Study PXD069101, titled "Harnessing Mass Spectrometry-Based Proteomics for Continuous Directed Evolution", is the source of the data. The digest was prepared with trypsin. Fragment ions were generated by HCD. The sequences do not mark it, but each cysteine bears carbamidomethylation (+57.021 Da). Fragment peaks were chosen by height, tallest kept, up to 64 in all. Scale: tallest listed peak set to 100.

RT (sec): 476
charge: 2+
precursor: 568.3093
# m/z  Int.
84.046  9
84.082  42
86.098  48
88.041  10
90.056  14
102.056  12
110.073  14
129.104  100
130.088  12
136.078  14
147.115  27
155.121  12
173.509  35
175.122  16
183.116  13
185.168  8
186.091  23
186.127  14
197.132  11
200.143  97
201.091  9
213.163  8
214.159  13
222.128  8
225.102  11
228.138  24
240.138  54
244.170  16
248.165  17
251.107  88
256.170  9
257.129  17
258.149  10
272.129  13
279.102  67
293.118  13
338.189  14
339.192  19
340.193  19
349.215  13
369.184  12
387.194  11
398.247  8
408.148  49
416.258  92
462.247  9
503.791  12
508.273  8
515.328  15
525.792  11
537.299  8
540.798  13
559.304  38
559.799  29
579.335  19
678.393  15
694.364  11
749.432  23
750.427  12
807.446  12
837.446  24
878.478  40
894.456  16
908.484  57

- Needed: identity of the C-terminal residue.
  Lysine (K)

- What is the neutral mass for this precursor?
  First m/z − 1.00728, then × 2: 1134.604 Da.

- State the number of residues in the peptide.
  A total of 10 residues.

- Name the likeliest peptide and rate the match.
    EKEAYVPATK (secure)

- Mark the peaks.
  {"147.115": "y1", "248.165": "y2", "416.258": "y4", "515.328": "y5", "678.393": "y6", "749.432": "y7", "878.478": "y8", "503.791": "y9++", "258.149": "b2", "387.194": "b3", "129.104": "y1-H2O", "130.088": "y1-NH3", "398.247": "y4-H2O", "240.138": "b2-H2O", "369.184": "b3-H2O", "102.056": "a1", "559.304": "precursor-H2O++", "559.799": "precursor-NH3++", "84.046": "E-H2O immonium", "84.082": "K-NH3 immonium", "136.078": "Y immonium"}

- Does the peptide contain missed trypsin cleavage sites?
  Yes; the enzyme missed 1, after K2.

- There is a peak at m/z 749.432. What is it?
  mz=749.432; ion=y7; description=the last 7 residues (AYVPATK), charge 1+

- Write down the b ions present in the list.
  b2 and b3.